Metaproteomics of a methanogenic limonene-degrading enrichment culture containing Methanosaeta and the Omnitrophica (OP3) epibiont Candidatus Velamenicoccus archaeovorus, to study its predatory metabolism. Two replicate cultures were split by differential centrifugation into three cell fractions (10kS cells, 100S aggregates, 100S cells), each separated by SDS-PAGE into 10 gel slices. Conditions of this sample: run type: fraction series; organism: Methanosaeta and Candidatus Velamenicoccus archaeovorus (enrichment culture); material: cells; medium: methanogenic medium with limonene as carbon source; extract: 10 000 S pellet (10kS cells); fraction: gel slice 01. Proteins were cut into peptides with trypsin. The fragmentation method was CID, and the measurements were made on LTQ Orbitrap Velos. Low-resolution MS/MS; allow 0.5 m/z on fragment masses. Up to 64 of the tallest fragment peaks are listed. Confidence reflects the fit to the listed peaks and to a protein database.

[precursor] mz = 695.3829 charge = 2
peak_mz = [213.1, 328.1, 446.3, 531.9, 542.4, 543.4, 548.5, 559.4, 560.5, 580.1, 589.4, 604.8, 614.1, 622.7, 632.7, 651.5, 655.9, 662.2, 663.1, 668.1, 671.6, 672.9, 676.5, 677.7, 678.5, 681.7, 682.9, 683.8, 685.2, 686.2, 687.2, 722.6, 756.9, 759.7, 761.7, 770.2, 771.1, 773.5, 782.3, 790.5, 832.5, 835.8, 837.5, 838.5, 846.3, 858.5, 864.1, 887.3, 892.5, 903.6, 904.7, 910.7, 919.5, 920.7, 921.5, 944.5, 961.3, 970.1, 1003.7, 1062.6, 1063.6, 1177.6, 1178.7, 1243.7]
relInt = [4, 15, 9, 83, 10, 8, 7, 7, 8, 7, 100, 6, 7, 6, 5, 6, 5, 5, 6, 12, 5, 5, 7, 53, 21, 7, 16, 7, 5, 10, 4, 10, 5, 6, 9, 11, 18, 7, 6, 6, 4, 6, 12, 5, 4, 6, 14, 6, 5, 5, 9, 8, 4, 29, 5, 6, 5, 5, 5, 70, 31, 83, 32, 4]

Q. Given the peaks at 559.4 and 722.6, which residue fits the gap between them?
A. A residue mass of 163.1, that of tyrosine (Y), matches the observed gap of 163.2.

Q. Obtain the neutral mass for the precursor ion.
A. Take the m/z, subtract 1.00728, multiply what remains by 2, and you get 1388.751 Da.

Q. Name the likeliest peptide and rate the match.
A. LVDPQDYLSVIK [99%]

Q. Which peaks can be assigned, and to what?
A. 446.3: y4, 559.4: y5, 722.6: y6, 837.5: y7, 1062.6: y9, 531.9: y9^2, 1177.6: y10, 589.4: y10^2, 213.1: b2, 328.1: b3, 944.5: b8, 1243.7: b11, 542.4: y5-NH3, 686.2: precursor-H2O^2, 838.5: y7 M+1, 1063.6: y9 M+1, 1178.7: y10 M+1

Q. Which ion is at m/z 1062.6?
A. m/z: 1062.6 | Ion: y9 | Description: the last 9 residues (PQDYLSVIK), charge 1+

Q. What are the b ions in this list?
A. b2, b3, b8 and b11.